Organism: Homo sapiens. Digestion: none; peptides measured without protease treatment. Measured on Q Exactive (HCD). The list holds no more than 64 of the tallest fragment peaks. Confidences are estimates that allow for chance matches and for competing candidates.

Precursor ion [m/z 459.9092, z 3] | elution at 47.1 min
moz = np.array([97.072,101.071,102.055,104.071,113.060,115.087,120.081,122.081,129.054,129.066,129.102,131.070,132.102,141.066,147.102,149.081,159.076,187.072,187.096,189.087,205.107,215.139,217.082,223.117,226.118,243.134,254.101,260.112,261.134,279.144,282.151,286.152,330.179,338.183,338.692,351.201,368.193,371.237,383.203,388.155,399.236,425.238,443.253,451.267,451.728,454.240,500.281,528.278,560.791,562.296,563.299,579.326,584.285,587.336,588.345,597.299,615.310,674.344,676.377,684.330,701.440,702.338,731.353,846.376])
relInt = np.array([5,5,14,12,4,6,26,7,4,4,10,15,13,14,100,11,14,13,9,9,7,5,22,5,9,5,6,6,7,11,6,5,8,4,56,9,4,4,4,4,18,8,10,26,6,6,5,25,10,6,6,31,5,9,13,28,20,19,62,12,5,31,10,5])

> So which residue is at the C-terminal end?
Leucine or isoleucine, written L/I.

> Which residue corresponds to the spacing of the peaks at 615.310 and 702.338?
Peak-to-peak difference 87.028; matches serine (S), residue mass 87.032.

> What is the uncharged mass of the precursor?
Computed: 1376.706 Da. Method: (m/z − 1.00728) × 3.

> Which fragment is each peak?
* 132.102 = y1 +L
* 451.267 = y3 +YR
* 579.326 = y4 +Q
* 676.377 = y5 +P
* 338.692 = y5²⁺
* 286.152 = b2 +RE
* 399.236 = b3 +I
* 528.278 = b4 +E
* 615.310 = b5 +S
* 702.338 = b6 +S
* 562.296 = y4-NH3
* 330.179 = y5-NH3²⁺
* 597.299 = b5-H2O
* 684.330 = b6-H2O
* 371.237 = a3
* 500.281 = a4
* 674.344 = a6
* 189.087 = ES-CO internal
* 215.139 = EI-CO internal
* 217.082 = ES internal
* 226.118 = PQ internal
* 243.134 = EI internal
* 101.071 = imm(Q)
* 102.055 = imm(E)

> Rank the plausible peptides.
REIESSPQYRL
Assignment confidence: 0.99

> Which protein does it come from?
Ataxin-2-like protein (ATXN2L, Q8WWM7), residues 301 to 311.

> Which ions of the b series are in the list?
b2, b3, b4, b5 and b6.

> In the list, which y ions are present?
y1, y3, y4 and y5.

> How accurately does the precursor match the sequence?
The computed m/z is 459.9089; the error is therefore +0.7 ppm.